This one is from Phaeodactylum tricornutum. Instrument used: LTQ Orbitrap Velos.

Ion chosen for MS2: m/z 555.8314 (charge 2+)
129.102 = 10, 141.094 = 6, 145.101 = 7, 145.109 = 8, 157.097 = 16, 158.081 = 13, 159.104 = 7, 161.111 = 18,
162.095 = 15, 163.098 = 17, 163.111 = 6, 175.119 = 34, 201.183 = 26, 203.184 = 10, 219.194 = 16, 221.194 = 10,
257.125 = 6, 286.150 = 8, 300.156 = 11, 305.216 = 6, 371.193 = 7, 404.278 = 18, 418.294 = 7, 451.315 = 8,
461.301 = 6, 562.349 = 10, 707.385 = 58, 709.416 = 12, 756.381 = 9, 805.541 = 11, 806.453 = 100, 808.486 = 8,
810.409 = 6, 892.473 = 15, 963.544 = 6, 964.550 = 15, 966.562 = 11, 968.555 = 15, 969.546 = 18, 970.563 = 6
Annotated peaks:
y_1 +R	175.119
y_6	707.385
b_1 +(itraq8)-V	404.278
b_2 +G	461.301
b_3 +T	562.349
b_4 +F	709.416
b_5 +V	808.486
y_2-NH3	286.150
whole tag	305.216
Top hit: (itraq8)-VGTFVQR (prob. 0.99)
Modified residues: an iTRAQ 8-plex tag on the N-terminus
Molecular formula: C43[13C]7H83N14[15N]O13
Calculated monoisotopic mass: 1109.6500 Da
Matched intensity: 27%
Bond coverage: 6 of 6
Observed mass: 1109.648 Da
Order not fixed by the main ion series: none